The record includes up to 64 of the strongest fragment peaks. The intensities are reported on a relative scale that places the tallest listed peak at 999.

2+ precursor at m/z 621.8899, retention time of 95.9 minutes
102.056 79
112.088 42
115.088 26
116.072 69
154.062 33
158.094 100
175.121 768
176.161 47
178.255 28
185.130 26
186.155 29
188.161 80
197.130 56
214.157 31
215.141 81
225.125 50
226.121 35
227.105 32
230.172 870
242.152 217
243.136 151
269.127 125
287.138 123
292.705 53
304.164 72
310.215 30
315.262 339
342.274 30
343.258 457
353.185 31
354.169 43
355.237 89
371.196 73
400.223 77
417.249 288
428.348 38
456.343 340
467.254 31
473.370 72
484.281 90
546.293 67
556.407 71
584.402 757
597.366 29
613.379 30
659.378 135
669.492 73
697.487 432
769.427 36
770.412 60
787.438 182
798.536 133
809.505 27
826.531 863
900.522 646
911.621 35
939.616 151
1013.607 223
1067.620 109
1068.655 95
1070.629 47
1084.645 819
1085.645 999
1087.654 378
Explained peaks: y(1) at 175.121, y(2) at 304.164, y(3) at 417.249, y(4) at 546.293, y(5) at 659.378, y(6) at 787.438, y(7) at 900.522, b(1) at 343.258, b(2) at 456.343, b(3) at 584.402, b(4) at 697.487, b(5) at 826.531, b(6) at 939.616, b(7) at 1068.655, y(1)-17 at 158.094, y(2)-17 at 287.138, y(3)-17 at 400.223, y(6)-18 at 769.427, y(6)-17 at 770.412, b(5)-17 at 809.505, a(1) at 315.262, a(2) at 428.348, a(3) at 556.407, a(4) at 669.492, a(5) at 798.536, a(6) at 911.621, parent-17(2+) at 613.379, internal-LQ-28 at 214.157, internal-LE-28 at 215.141, internal-LE-18 at 225.125, internal-LQ at 242.152, internal-LE at 243.136, internal-QLE-18 at 353.185, internal-LQL at 355.237, internal-QLE at 371.196, internal-LQLE at 484.281, E immonium at 102.056, R-17 immonium at 112.088, whole tag at 230.172
Best match: [TMT6plex]-ILQLEIER
ID confidence: 99%
Mods: a TMT 6/10/11-plex tag on the N-terminus
Calculated monoisotopic mass: 1241.7546 Da
Precursor error: +8.5 ppm
Share of listed intensity explained: 70%
Source protein: Chaperone protein ClpB (clpB, B8FXB9)
Residues: 421-428
Residues the ladder does not order: none

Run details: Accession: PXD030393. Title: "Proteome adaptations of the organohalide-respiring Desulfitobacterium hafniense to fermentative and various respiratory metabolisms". The origin of the sample is Desulfitobacterium hafniense DCB-2. Recorded for this sample: strain: DCB-2; material: cells; extract: OFF-Gel peptide fraction; fraction: 02. Enzyme used for proteolysis: trypsin. The instrument in this experiment was Orbitrap Fusion Lumos; ions were fragmented by HCD.